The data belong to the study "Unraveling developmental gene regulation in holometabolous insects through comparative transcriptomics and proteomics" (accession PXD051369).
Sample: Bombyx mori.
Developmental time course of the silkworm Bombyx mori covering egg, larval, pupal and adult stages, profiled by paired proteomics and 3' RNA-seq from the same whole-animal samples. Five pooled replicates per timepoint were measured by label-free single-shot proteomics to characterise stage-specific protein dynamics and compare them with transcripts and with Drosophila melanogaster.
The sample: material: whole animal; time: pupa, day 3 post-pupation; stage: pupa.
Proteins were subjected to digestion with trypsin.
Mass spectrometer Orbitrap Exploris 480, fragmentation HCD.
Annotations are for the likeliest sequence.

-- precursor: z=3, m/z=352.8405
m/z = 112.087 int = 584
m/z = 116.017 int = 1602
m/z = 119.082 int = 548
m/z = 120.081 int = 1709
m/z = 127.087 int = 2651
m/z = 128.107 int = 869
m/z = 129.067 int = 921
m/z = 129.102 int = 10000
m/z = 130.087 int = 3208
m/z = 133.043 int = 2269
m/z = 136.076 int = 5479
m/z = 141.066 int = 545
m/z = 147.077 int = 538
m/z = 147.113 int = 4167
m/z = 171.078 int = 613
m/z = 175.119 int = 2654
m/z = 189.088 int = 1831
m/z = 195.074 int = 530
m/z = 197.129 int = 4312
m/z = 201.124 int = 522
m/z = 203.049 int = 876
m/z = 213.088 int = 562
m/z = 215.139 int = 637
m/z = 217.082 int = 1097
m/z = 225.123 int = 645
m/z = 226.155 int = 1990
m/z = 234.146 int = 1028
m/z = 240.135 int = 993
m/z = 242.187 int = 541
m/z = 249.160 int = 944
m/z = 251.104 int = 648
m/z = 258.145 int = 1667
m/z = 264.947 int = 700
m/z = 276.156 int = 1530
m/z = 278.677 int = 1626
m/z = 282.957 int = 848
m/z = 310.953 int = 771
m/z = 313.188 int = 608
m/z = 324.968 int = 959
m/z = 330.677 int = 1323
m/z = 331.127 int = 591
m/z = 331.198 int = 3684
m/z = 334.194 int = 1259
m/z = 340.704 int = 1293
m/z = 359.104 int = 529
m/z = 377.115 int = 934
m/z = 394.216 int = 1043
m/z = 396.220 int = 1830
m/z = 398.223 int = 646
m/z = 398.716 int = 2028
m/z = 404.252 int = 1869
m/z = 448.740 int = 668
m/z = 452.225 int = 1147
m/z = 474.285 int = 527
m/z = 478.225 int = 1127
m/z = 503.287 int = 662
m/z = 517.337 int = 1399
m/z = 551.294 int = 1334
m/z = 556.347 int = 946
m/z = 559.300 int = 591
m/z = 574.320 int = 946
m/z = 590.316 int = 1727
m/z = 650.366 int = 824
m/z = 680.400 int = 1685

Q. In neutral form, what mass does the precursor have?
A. 1055.500 Da, i.e. (m/z − 1.00728) × 3.

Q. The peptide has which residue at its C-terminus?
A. Lysine, written K.

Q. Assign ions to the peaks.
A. {"147.113": "y1", "276.156": "y2", "404.252": "y3", "517.337": "y4", "680.400": "y5", "340.704": "y5^2", "448.740": "y7^2", "377.115": "b3", "129.102": "y1-H2O", "130.087": "y1-NH3", "258.145": "y2-H2O", "396.220": "y6-H2O^2", "359.104": "b3-H2O", "133.043": "a1", "136.076": "Y immonium"}

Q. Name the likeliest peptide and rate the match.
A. C[Carbamidomethyl]SEYLKEK (0.99)

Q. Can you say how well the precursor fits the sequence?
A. m/z calculated: 352.8392. Resulting error: +3.7 ppm.

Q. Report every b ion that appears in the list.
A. b3.